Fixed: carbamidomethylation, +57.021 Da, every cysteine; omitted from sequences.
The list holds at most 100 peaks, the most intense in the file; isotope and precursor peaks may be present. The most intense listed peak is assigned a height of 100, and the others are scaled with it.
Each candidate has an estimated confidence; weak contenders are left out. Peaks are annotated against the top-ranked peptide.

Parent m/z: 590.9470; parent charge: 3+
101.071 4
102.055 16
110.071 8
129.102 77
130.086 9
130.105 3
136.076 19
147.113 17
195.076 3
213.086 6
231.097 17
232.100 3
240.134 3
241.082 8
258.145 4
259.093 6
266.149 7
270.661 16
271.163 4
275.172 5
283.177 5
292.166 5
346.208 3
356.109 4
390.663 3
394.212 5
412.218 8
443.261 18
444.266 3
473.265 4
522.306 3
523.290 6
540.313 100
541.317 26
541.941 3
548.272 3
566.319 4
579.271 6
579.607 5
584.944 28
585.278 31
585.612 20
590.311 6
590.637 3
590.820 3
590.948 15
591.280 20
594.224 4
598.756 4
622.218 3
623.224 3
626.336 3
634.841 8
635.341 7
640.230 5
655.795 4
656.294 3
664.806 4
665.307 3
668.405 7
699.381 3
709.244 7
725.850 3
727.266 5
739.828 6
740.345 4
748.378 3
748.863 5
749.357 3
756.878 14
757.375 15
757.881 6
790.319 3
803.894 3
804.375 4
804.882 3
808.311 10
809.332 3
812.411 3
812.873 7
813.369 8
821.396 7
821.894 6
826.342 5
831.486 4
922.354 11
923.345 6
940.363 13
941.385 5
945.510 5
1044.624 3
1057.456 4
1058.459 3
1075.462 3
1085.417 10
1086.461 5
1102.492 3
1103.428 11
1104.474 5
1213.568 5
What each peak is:
y1+ +K 147.113
y2+ +Q 275.172
y3+ +A 346.208
y4+ +P 443.261
y5+ +P 540.313
y5++ 270.661
y6+ +K 668.405
y8+ +NY 945.510
y8++ 473.265
y10++ +SV 566.319
y11++ +H 634.841
y13++ +DE 756.878
y14++ +E 821.396
b2+ +EE 259.093
b8+ 940.363
b9+ +Y 1103.428
b14++ 812.873
y1-H2O+ 129.102
y1-NH3+ 130.086
y2-NH3+ 258.145
y5-NH3+ 523.290
y11-NH3++ 626.336
b2-H2O+ 241.082
b3-H2O+ 356.109
b5-H2O+ 622.218
b6-H2O+ 709.244
b7-H2O+ 808.311
b8-H2O+ 922.354
b8-NH3+ 923.345
b9-H2O+ 1085.417
b11-H2O++ 655.795
b13-H2O++ 739.828
a1+ 102.055
a2+ 231.097
parent-H2O+++ 584.944
parent+++ 590.948
PPA internal 266.149
YK internal 292.166
imm. Q 101.071
imm. H 110.071
imm. Y 136.076
y1-H2O+ 13C 130.105
a2+ 13C 232.100
y5++ 13C 271.163
y4+ 13C 444.266
y5+ 13C 541.317
parent-H2O+++ 13C 585.278
parent-H2O+++ 13C2 585.612
parent+++ 13C 591.280
y11++ 13C 635.341
b11-H2O++ 13C 656.294
y13++ 13C 757.375
y13++ 13C2 757.881
b14++ 13C 813.369
y14++ 13C 821.894
Top candidate: EEDEHSVNYKPPAQK (near certain, 99%)
Modifications: none | Formula: C76H115N21O28 | Precursor mass error: -1.6 ppm | Share of listed intensity explained: 79% | Cleavages seen: 12 of 14 | Stretches of unproven order: D3-E4, S6-V7

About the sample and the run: Origin (species): Homo sapiens. Fragmentation type: HCD.